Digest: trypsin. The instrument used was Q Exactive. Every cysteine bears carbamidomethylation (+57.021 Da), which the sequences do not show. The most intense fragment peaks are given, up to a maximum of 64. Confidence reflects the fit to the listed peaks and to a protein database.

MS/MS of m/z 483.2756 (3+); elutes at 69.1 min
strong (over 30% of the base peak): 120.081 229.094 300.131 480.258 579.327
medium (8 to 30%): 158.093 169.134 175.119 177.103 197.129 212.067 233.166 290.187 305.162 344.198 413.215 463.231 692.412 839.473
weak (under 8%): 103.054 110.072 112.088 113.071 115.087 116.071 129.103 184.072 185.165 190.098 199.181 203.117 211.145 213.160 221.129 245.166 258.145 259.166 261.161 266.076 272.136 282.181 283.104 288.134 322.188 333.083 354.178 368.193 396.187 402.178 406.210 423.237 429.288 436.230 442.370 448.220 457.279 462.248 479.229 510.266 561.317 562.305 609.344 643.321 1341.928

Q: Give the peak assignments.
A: {"175.119": "y_1", "322.188": "y_2", "423.237": "y_3", "480.258": "y_4", "579.327": "y_5", "692.412": "y_6", "839.473": "y_7", "229.094": "b_2", "300.131": "b_3", "413.215": "b_4", "510.266": "b_5", "158.093": "y_1-17", "305.162": "y_2-17", "406.210": "y_3-17", "203.117": "y_3-18(2+)", "462.248": "y_4-18", "463.231": "y_4-17", "561.317": "y_5-18", "562.305": "y_5-17", "212.067": "b_2-17", "283.104": "b_3-17", "396.187": "b_4-17", "272.136": "a_3", "169.134": "internal-PV-28", "185.165": "internal-IV-28", "197.129": "internal-PV", "211.145": "internal-LP", "213.160": "internal-IV", "233.166": "internal-FI-28", "258.145": "internal-VGT", "261.161": "internal-FI", "282.181": "internal-ALP", "344.198": "internal-PVF", "457.279": "internal-LPVF", "112.088": "immonium R-17", "120.081": "immonium F"}

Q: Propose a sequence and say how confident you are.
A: NNALPVFIVGTFR
P(correct): 99%

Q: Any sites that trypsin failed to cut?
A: Missed cleavages: none.

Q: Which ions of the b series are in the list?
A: b2, b3, b4 and b5.

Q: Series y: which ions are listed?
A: y1, y2, y3, y4, y5, y6 and y7.